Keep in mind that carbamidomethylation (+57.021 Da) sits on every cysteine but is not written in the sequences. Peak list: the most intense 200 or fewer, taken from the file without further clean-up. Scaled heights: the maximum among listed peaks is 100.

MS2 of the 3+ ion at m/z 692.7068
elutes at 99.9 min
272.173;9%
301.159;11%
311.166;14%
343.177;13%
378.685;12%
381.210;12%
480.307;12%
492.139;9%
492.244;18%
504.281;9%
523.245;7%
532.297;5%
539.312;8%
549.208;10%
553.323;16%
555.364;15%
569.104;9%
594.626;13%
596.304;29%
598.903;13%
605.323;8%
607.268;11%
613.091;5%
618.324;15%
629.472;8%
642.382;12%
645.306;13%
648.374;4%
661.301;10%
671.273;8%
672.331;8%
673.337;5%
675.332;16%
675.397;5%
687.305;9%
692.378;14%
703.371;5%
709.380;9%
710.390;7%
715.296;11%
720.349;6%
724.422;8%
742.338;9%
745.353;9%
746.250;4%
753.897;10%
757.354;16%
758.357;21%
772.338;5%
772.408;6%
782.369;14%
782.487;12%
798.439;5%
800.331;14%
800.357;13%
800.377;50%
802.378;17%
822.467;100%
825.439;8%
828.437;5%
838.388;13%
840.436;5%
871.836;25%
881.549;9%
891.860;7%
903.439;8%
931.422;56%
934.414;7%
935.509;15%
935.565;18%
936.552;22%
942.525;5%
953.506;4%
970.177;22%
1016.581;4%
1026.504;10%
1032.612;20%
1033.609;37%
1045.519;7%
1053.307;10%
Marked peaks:
| m/z | ion |
|---|---|
| 822.467 | y7 |
| 931.422 | b7 |
| 800.377 | b6 |
| 596.304 | y5 |
| 1032.612 | y9 |
| 492.244 | int ITNY |
| 935.565 | y8 |
| 782.369 | b6-18 |
| 381.210 | y3 |
| 1026.504 | b8-18 |
| 709.380 | y6 |
Suggested sequence: LELEWEMLPILITNYAK (confidence 99%)
Molecular formula: C98H154N20O27S
Calculated monoisotopic mass: 2075.1013 Da
Precursor error: -1.3 ppm
Matched intensity: 32%
Precursor neutral mass: 2075.099 Da
Order not fixed by the main ion series: L1-E6, T13-N14, Y15-K17

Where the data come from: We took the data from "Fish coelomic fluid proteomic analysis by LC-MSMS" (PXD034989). Protein digestion was performed with trypsin. Measurements were performed with timsTOF Pro as the instrument.